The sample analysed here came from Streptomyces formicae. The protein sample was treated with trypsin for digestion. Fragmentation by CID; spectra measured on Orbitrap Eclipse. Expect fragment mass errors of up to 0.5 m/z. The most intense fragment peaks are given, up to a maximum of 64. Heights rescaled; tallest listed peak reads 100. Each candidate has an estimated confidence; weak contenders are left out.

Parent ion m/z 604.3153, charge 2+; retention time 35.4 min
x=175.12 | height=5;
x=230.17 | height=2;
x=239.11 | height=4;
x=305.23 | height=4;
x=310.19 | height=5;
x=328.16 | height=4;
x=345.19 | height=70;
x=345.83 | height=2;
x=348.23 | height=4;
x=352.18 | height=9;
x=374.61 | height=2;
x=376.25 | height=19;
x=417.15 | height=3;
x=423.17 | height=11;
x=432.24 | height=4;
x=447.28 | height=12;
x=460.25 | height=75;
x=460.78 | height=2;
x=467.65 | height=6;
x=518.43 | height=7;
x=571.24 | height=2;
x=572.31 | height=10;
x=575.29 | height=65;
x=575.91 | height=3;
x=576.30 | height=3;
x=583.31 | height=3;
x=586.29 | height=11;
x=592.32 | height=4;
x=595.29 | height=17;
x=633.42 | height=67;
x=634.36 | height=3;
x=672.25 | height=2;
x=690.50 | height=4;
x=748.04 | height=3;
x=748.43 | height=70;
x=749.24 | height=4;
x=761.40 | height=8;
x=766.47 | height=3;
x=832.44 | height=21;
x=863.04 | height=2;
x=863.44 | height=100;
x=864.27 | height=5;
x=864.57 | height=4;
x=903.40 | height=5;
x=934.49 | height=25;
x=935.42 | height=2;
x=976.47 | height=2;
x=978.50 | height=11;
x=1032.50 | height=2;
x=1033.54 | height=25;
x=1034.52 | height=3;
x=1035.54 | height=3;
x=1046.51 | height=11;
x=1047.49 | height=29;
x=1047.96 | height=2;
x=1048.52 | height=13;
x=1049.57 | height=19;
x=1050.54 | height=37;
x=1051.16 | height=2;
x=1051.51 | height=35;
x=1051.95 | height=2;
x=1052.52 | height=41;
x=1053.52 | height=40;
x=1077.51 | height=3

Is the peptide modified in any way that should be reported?
Modified: yes (a TMTpro tag on the N-terminus).

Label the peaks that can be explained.
175.12 y1, 345.19 y3, 460.25 y4, 575.29 y5, 345.83 y6++, 761.40 y7, 832.44 y8, 376.25 b1, 447.28 b2, 518.43 b3, 633.42 b4, 748.43 b5, 863.44 b6, 934.49 b7, 1033.54 b8, 328.16 y3-NH3, 672.25 y6-H2O, 348.23 a1, 595.29 precursor-H2O++, 634.36 b4 iso1, 749.24 b5 iso1, 864.27 b6 iso1, 935.42 b7 iso1, 1034.52 b8 iso1

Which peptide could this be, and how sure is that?
(+304.21)-AAADDDAVR
Chance of being right: 99%
Other contenders: none in contention

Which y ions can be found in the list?
y1, y3, y4, y5, y6, y7 and y8.

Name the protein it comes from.
Enoyl-CoA hydratase (KY5_5250c, A0A291QFD4), residues 41 to 49.

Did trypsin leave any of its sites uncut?
None present.